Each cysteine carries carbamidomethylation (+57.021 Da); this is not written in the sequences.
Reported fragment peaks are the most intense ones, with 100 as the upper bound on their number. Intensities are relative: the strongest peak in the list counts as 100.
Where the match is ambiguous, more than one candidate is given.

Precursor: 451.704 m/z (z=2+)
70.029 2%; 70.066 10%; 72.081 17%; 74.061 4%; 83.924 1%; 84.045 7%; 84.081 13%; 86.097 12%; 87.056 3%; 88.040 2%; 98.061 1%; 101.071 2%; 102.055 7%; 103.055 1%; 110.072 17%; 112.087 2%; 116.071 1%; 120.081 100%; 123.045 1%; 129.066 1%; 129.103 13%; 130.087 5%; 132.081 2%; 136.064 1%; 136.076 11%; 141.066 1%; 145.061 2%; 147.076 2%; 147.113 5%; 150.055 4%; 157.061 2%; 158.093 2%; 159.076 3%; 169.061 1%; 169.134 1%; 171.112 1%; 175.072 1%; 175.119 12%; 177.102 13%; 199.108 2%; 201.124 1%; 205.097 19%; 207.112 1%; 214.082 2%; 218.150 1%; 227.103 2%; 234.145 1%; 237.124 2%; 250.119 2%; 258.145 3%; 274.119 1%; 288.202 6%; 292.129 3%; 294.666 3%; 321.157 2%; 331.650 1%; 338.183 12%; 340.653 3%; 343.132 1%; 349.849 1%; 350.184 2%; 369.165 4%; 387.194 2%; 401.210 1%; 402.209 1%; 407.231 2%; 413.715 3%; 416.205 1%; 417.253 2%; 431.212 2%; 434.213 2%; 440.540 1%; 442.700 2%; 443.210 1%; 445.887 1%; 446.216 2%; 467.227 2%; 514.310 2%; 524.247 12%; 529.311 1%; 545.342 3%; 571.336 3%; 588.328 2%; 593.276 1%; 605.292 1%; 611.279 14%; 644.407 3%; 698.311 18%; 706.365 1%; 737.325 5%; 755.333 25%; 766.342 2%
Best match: FGSSGEYR (near certain)
PTMs: none; Formula: C39H55N11O14; Explained intensity: 59%; Protein: Uncharacterized protein (PBR_2038, D8DWK4); Location: 6-13; Measured neutral mass: 901.393 Da; Order taken from the database: none
Ions assigned: immonium E-H2O 84.045, immonium E 102.055, immonium R-NH3 112.087, immonium F 120.081, immonium Y 136.076, int GS 145.061, int SS-CO 147.076, int SS-H2O 157.061, y1-NH3 158.093, int SS 175.072, y1 175.119, a2 177.102, b2 205.097, b3-H2O 274.119, b3 292.129, y2-NH3 321.157, y2 338.183, y6-H2O++ 340.653, y7-H2O++ 369.165, parent-H2O++ 442.700, y3 467.227, y4 524.247, y5 611.279, y6 698.311, y7-H2O 737.325, y7 755.333

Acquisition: The biological material was derived from Segatella baroniae B14. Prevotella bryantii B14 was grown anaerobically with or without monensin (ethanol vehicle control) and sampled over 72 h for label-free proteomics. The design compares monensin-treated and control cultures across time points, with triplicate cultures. Conditions of this sample: strain: B14; material: cells; medium: M2-B. Enzyme: trypsin. Spectra were recorded on Q Exactive HF using HCD fragmentation.